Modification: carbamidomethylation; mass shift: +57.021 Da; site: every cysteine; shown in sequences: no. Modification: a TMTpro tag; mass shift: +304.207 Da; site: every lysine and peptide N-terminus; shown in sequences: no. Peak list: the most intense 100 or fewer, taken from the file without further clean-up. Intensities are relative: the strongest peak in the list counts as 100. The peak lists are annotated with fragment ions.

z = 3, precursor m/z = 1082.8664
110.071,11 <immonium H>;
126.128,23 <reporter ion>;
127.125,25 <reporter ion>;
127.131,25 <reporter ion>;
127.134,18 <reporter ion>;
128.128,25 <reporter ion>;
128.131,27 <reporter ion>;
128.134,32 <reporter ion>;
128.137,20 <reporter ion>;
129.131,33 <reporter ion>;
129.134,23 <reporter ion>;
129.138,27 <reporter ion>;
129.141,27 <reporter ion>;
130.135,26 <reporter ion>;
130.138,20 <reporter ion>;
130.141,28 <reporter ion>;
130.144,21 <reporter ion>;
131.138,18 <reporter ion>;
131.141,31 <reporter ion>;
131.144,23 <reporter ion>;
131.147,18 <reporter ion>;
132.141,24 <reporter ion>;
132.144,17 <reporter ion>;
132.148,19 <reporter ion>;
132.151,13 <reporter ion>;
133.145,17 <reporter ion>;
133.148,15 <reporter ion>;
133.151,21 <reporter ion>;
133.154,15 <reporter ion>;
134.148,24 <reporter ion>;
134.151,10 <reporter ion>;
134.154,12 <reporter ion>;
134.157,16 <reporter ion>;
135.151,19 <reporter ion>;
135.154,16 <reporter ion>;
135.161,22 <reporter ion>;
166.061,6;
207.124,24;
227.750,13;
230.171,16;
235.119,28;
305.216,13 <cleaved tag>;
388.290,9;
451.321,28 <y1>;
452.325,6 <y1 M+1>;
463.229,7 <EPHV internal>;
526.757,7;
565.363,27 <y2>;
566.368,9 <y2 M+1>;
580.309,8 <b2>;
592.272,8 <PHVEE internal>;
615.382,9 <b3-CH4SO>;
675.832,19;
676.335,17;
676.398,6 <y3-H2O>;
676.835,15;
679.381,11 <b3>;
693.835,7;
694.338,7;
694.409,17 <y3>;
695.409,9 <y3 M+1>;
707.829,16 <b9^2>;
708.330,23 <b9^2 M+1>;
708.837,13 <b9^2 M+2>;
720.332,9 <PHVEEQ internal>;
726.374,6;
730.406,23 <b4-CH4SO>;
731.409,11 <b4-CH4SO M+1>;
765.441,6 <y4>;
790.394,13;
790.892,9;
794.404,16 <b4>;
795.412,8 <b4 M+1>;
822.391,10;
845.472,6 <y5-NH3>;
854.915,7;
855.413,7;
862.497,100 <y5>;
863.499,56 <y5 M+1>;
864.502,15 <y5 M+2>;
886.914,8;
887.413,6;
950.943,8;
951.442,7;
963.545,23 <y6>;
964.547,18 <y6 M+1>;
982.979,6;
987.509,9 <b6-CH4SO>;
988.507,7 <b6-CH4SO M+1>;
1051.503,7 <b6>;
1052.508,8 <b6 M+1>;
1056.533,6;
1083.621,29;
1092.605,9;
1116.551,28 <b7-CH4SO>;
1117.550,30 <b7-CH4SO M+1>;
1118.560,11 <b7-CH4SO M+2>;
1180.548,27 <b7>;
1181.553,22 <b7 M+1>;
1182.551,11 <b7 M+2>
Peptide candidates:
1) M(+15.99)QVDQEEPHVEEQQQQTPAENK - 99%
Modified residues: oxidation on M1; Precursor mass error: +0.6 ppm; Matched intensity: 83%; Cleavages seen: 12 of 21; Residues whose order the peaks leave open: M1-Q2, Q5-E6, P8-H9, V10-Q16

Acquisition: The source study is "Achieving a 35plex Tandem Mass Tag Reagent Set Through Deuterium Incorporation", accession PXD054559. The sample was obtained from Homo sapiens. Cleaved with trypsin. Fragmentation mode: HCD.